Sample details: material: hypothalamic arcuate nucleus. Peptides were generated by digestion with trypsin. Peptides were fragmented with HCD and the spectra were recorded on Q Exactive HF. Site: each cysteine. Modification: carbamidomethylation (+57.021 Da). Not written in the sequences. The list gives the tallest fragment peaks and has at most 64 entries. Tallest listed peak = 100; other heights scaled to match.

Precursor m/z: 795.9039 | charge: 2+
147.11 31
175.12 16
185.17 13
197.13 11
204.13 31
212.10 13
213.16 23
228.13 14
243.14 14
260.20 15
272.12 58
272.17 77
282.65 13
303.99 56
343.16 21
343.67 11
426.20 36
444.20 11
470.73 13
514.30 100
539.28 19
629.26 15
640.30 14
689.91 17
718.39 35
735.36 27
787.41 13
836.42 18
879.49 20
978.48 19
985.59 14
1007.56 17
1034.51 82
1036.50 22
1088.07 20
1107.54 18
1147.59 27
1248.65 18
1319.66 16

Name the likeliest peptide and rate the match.
1) DGVATIGCVGFPNVGK (prob. 99%)

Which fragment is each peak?
147.11 -> y1, 204.13 -> y2, 212.10 -> int PN, 228.13 -> int GVA, 272.12 -> b3, 343.16 -> b4, 426.20 -> b5-18, 444.20 -> b5, 514.30 -> y5, 539.28 -> b6-18, 718.39 -> y7, 1034.51 -> y10, 1147.59 -> y11, 1319.66 -> y13

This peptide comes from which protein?
Guanine nucleotide-binding protein-like 1 (GNL1, A0A3Q1MEA6), residues 372 to 387.

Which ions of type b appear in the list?
b3, b4 and b5.

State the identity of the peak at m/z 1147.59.
m/z 1147.59 is y11: the last 11 residues (IGCVGFPNVGK), charge 1+.